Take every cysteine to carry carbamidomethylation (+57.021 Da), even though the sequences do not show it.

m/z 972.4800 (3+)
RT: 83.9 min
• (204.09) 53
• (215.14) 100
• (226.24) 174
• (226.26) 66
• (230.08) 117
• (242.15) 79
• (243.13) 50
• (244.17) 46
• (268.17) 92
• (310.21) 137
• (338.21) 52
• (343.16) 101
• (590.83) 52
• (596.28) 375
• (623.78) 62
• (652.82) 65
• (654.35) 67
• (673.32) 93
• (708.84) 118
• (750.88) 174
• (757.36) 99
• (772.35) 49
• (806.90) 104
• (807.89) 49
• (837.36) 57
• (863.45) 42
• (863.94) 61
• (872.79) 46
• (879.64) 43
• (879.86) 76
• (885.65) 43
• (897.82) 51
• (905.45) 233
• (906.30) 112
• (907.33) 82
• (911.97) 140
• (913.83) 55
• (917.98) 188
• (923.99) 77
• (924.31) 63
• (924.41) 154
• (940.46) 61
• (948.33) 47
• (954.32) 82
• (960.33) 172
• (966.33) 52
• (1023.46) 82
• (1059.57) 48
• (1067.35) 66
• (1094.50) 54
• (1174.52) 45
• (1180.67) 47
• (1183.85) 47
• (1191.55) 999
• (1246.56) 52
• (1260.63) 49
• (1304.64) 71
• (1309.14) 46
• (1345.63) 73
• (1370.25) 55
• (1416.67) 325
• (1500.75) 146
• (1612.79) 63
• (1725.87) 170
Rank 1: DNLYEQKPEEVAPVIPAVSSTNNGESK (confidence 0.90)
Mods: none
Molecular formula: C125H199N33O47
Calculated monoisotopic mass: 2914.4196 Da
Error: -0.5 ppm
Bonds covered: 9 of 26
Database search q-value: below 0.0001
Organism: Arabidopsis thaliana
Stretches of unproven order: D1-N2, Y4-E10, A17-K27
Ion assignments: b2 230.08, internal VAP 268.17, internal PVI 310.21, b3 343.16, b10 2+ 623.78, b11 2+ 673.32, b12 2+ 708.84, b13 2+ 757.36, b14 2+ 806.90, b15 2+ 863.45, b15 2+ iso1 863.94, b16 2+ 911.97, b10 1246.56, b11 1345.63, b12 1416.67, b14 1612.79, b15 1725.87

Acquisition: The biological material was derived from Arabidopsis thaliana. Sample conditions: strain: Col-0; genotype: wild type; material: shoot; treatment: abscisic acid (ABA); dose: 50 µM; time: 90 min; extract: phosphopeptide enrichment (HAMMOC). The digest was prepared with trypsin. Recorded with HCD fragmentation (instrument: Q Exactive).